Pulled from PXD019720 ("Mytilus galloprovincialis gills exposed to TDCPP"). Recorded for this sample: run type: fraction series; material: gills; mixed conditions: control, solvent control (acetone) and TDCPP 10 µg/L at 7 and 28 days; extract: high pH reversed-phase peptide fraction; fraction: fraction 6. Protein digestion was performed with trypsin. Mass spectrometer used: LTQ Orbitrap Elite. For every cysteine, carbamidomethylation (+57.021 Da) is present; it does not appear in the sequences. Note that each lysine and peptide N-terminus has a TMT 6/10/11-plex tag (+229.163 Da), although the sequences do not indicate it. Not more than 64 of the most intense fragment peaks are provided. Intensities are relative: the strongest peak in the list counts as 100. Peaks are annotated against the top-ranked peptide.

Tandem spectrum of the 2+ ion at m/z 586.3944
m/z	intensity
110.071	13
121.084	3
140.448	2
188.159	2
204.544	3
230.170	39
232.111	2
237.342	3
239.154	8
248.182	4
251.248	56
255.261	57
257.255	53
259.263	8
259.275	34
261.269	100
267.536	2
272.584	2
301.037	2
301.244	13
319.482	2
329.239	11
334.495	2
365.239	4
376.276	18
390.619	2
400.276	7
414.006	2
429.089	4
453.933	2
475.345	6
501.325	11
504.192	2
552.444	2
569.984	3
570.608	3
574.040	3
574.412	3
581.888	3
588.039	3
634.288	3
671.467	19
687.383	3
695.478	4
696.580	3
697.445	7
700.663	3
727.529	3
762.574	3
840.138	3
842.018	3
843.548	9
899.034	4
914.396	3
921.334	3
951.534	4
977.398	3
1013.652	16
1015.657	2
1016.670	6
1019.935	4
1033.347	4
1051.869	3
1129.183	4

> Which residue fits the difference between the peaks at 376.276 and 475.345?
Gap 99.069: valine (V), residue mass 99.068.

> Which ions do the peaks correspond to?
230.170 cleaved tag, 301.244 a1, 329.239 b1, 376.276 y1, 400.276 b2, 475.345 y2, 501.325 b3, 574.412 y3, 671.467 y4, 697.445 b5, 843.548 y6

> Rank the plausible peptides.
  VATPVVK, probability 99%